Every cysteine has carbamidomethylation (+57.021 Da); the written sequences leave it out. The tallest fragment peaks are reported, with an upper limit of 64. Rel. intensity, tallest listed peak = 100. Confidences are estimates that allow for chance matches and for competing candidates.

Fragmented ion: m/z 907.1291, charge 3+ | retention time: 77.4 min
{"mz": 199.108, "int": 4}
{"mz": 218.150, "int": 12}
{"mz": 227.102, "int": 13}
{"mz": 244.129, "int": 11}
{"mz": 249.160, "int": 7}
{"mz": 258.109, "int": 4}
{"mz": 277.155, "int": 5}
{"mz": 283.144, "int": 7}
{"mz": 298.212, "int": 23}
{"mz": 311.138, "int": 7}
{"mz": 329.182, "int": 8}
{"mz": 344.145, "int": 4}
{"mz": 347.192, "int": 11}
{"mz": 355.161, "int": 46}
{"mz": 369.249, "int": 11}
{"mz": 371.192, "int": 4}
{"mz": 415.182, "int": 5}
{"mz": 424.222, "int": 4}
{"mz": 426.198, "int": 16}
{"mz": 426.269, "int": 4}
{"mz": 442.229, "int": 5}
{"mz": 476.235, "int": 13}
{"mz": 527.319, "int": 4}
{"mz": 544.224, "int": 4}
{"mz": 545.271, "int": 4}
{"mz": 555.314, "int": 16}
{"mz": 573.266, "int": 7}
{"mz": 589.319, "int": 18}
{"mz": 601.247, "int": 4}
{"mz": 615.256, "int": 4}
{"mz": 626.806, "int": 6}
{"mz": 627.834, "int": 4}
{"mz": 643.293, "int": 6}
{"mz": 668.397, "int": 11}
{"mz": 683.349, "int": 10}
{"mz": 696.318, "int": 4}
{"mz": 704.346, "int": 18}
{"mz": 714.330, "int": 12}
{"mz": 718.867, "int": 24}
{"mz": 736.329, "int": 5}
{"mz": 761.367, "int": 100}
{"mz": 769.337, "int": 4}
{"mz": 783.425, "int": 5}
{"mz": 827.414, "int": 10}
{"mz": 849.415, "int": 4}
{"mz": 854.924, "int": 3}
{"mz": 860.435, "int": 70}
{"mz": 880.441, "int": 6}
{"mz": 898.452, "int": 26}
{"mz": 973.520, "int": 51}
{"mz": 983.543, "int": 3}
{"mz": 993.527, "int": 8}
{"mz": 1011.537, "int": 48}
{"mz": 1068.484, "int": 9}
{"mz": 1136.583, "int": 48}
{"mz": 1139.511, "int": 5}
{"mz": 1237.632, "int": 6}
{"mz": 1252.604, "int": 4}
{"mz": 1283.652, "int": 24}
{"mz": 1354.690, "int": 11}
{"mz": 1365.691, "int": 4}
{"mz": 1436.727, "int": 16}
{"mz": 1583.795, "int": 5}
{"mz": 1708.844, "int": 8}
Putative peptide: AILAGELDDLPEQAFYLVGDIEEAK
Chance of being right: 99%
Could also be: none close
Modifications: none; Elemental formula: C123H191N27O42; Theoretical neutral mass: 2718.3640 Da; Error: +0.5 ppm; Backbone bonds with an ion: 20 of 24; Protein match: ATP synthase subunit beta (atpD, P26527); Protein positions: 450-474; Organism: Synechocystis sp.; Observed mass: 2718.365 Da; Order taken from the database: A1-L3, P11-E12, A24-K25
Interpreted peaks:
ion	m/z
y7	761.37
y8	860.44
y9	973.52
y10	1136.58
b10	1011.54
int. PEQ	355.16
b9	898.45
y11	1283.65
b3	298.21
y5	589.32
y6	704.35
b6	555.31
int. PEQA	426.20
b14	1436.73
int. PE	227.10
y4	476.24
y2	218.15
y3	347.19
y12	1354.69
b4	369.25
b7	668.40
y15	1708.84
b10-H2O	993.53
y3-H2O	329.18
int. YL-CO	249.16
int. PEQAF	573.27
int. FY-CO	283.14
int. FY	311.14
b9-H2O	880.44
b12	1237.63
int. PEQAFY	736.33
int. YL	277.16
int. GELD	415.18
b15	1583.80
b8	783.43
int. LAGE	371.19
int. FYL	424.22
int. EQ	258.11
int. LDD	344.15
b5	426.27
a6	527.32
b13	1365.69
int. PE-CO	199.11
y15++	854.92
a10	983.54

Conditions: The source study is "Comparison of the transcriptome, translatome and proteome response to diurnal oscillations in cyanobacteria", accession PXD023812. The sample is from Synechocystis sp. PCC 6803 substr. GT-I. Recorded for this sample: strain: PCC 6803 substrain GT-I; material: cells; medium: BG-11; setting: turbidostat photobioreactor, artificial day-night light regime, 7% CO2. Proteins were proteolysed with trypsin. Precursors were fragmented using HCD; instrument: Q Exactive HF.